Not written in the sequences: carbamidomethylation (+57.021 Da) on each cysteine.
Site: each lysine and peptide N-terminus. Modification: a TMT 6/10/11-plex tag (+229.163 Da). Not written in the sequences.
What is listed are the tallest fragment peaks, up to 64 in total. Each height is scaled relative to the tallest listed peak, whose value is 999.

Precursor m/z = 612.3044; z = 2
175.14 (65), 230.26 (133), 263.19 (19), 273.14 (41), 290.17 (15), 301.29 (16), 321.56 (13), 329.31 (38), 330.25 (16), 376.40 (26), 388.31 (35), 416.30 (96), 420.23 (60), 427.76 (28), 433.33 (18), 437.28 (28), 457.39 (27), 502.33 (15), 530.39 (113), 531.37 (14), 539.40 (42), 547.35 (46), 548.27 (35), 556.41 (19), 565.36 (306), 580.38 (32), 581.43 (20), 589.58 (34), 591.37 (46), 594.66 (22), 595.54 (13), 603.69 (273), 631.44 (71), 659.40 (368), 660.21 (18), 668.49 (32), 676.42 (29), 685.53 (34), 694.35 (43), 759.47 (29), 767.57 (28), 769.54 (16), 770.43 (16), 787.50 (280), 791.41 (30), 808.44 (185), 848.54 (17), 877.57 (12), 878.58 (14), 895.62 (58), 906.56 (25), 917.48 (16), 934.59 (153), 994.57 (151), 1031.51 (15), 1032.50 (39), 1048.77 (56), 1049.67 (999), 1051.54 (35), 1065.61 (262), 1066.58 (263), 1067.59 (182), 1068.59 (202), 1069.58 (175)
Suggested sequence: WNEQFDR, 0.99
Chemical formula: C52[13C]4H79N14[15N]O16; Monoisotopic mass: 1222.5934 Da; Precursor error: +0.7 ppm; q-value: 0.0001; From protein: Serpin B8 (SERPINB8, P50452); Residues: 171-177; Species: Homo sapiens; Precursor neutral mass: 1222.594 Da
Ion assignments: y1 at 175.14, y3 at 437.28, y4 at 565.36, y5 at 694.35, y6 at 808.44, b1 at 416.30, b2 at 530.39, b3 at 659.40, b4 at 787.50, b5 at 934.59, b6 at 1049.67, y2-NH3 at 273.14, y3-NH3 at 420.23, y4-H2O at 547.35, y5-H2O at 676.42, y6-NH3 at 791.41, b6-H2O at 1031.51, b6-NH3 at 1032.50, a1 at 388.31, a3 at 631.44, a4 at 759.47, a5 at 906.56, precursor-H2O++ at 603.69, b2 M+1 at 531.37, b3 M+1 at 660.21

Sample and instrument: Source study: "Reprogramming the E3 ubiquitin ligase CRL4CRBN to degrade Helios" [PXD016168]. Taxon: Homo sapiens. Sample details: run type: fraction series; strain: Jurkat; material: cells; health: T-cell acute lymphoblastic leukemia cell line; time: 4 hours; tmt channels: vehicle (DMSO) x3, ALV1 1 µM, ALV2 1 µM; fraction: 17. The protease here was trypsin. Recorded with CID fragmentation (instrument: Orbitrap Fusion Lumos). Fragments were measured at unit resolution, so match them within 0.5 m/z.